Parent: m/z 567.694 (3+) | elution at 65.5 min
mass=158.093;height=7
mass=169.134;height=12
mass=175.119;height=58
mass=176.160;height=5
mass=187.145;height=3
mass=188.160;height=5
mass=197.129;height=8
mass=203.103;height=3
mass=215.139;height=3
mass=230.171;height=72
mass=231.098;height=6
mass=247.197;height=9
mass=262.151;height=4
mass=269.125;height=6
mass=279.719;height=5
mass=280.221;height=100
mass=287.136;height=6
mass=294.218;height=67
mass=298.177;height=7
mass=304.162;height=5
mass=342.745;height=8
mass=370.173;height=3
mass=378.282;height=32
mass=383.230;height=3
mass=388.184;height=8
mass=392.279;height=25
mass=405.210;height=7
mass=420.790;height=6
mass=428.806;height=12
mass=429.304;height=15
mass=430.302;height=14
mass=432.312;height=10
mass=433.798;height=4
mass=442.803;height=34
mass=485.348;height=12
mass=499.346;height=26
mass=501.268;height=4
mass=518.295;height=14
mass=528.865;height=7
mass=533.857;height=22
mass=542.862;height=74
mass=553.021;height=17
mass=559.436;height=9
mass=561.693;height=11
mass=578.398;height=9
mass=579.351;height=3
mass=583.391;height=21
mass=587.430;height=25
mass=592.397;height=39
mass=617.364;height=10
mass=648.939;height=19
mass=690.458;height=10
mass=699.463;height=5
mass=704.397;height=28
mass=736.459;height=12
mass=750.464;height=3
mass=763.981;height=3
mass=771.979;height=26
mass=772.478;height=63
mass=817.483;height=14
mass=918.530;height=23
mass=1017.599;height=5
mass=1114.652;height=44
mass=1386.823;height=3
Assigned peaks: 175.12: y1, 304.16: y2, 405.21: y3, 518.30: y4, 617.36: y5, 704.40: y6, 817.48: y7, 918.53: y8, 1017.60: y9, 1114.65: y10, 587.43: b1, 294.22: b1++, 342.75: b2++, 392.28: b3++, 442.80: b4++, 499.35: b5++, 542.86: b6++, 592.40: b7++, 648.94: b8++, 699.46: b9++, 763.98: b10++, 158.09: y1-NH3, 287.14: y2-NH3, 388.18: y3-NH3, 501.27: y4-NH3, 433.80: b4-H2O++, 533.86: b6-H2O++, 583.39: b7-H2O++, 690.46: b9-H2O++, 559.44: a1, 561.69: p-H2O+++, 169.13: internal PV-CO, 187.15: internal TL-CO, 197.13: internal PV, 203.10: internal TE-CO, 215.14: internal TL, 231.10: internal TE, 298.18: internal PVT, 230.17: intact tag
Proposed peptide: (tmt)-K(tmt)PVTLSVLTER (firm)
PTMs: a TMT 6/10/11-plex tag on the N-terminus and a TMT 6/10/11-plex tag on K1; Chemical formula: C71[13C]8H139N17[15N]2O21; Intensity explained: 66%; Cleavages seen: 10 of 10; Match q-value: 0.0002; Measured neutral mass: 1700.060 Da; Order not fixed by the main ion series: none

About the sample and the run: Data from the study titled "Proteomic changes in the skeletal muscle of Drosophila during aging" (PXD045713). The specimen is from Drosophila melanogaster. Sample conditions: run type: fraction series; strain: w1118; material: thorax (skeletal muscle), male; mixed conditions: age 1 week and 8 weeks; fraction: 11. Proteins were proteolysed with trypsin. Which instrument and fragmentation? Orbitrap Fusion and HCD.